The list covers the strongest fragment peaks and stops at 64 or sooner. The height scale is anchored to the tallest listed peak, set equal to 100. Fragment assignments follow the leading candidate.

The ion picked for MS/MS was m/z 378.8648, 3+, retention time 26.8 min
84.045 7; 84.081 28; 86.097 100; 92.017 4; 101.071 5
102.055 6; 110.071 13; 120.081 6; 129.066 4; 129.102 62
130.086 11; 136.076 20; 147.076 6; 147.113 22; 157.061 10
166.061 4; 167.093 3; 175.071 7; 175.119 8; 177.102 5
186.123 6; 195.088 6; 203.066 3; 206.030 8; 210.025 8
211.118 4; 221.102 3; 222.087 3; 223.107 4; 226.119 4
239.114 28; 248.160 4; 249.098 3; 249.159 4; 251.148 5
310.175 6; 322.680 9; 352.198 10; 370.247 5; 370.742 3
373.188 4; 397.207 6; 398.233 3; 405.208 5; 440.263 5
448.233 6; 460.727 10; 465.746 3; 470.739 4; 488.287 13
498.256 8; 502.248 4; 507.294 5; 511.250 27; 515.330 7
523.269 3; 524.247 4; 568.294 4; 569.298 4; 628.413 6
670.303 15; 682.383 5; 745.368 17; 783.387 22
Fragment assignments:
  84.081 imm(K-NH3)
  86.097 imm(L/I)
  110.071 imm(H)
  129.102 y1-H2O
  130.086 y1-NH3
  136.076 imm(Y)
  147.076 y2-NH3++
  147.113 y1
  211.118 internal TH-CO
  221.102 internal TH-H2O
  239.114 internal TH
  251.148 internal HI
  310.175 y2
  352.198 b3
  373.188 prec-NH3+++
  397.207 y3
  460.727 y8++
  498.256 y4
  502.248 y9-H2O++
  511.250 y9++
  670.303 y6
  783.387 y7
Plausible peptides:
#1 ITHIGDTSYK: confident
Mods: none
Chemical formula: C50H79N13O17
Mass error: +0.8 ppm
Matched intensity: 64%
Backbone bonds with an ion: 8 of 9
Protein's organism: Homo sapiens
Measured neutral mass: 1133.573 Da

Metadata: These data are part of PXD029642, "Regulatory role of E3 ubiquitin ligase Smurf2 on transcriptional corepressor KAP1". Origin (species): Homo sapiens. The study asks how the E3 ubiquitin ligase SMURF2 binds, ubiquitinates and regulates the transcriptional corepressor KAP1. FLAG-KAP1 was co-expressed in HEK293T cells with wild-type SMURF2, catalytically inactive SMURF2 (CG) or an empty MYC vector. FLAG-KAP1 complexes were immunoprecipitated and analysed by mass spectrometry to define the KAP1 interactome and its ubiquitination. Recorded for this sample: strain: HEK293T; material: cells; genotype: FLAG-KAP1 overexpression. Protein digestion was performed with trypsin. Fragmentation was carried out by HCD, with Q Exactive as the instrument.